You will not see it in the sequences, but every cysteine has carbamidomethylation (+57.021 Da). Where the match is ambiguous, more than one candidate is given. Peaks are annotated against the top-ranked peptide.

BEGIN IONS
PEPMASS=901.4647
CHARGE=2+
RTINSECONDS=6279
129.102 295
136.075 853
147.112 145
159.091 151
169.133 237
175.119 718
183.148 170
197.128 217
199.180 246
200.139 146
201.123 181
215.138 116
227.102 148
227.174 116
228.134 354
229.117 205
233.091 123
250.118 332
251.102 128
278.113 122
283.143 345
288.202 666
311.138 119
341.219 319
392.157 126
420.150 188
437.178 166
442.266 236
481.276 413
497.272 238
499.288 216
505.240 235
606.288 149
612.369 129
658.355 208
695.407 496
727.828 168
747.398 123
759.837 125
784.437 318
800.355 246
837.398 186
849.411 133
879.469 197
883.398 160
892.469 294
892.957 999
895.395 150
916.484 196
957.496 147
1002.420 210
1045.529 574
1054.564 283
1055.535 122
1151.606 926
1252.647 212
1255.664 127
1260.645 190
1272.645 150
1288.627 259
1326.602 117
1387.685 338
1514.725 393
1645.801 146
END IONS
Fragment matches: 175.119 y1 +R, 288.202 y2 +L, 1288.627 b11, 1514.725 b13 +PE, 497.272 y4-NH3, 892.957 precursor-NH3^2, 136.075 Y immonium
What it could be:
* RTLATGYQYSFPELR, probability 0.90
Mods: none
Monoisotopic mass: 1800.9159 Da
Error: -0.6 ppm
Matched intensity: 25%
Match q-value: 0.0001
Taxon: Mus musculus
Order not shown by the fragments: R1-F11, P12-E13

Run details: The sample was obtained from Mus musculus. Sample details: genotype: wild type. Proteolysis: trypsin. Setup: Q Exactive Plus, HCD.